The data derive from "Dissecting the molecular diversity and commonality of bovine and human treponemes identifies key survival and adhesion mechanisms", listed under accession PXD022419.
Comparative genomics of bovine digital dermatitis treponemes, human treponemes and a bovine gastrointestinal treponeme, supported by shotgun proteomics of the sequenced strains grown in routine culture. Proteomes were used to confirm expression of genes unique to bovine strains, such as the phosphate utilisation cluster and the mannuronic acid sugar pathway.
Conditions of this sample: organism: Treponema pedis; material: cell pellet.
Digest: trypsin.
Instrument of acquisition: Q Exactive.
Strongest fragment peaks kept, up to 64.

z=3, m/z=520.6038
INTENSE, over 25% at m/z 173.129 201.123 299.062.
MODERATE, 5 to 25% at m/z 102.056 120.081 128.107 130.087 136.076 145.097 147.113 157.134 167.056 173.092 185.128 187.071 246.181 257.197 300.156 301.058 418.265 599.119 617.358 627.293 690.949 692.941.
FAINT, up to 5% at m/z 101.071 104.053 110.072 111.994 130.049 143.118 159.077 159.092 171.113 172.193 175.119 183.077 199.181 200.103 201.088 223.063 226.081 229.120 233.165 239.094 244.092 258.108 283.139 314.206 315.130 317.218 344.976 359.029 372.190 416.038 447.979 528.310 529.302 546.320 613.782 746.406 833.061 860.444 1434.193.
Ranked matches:
  SIIADAENEAQTAVK - near certain, 99%
Molecular formula: C65H110N18O26 | Calculated mass: 1558.7839 Da | Precursor error: +3.7 ppm | Bonds covered: 10 of 14 | Measured neutral mass: 1558.790 Da | Order not fixed by the main ion series: S1-I2, A4-E7
What each peak is:
173.129	a2
201.123	b2
147.113	y1
102.056	imm. E
617.358	y6
300.156	internal-IAD
418.265	y4
130.087	y1-NH3
246.181	y2
101.071	imm. Q
860.444	y8
314.206	b3
529.302	y5-NH3
317.218	y3
315.130	internal-AEN
746.406	y7
546.320	y5
372.190	internal-AQTA
528.310	y5-H2O
258.108	internal-ADA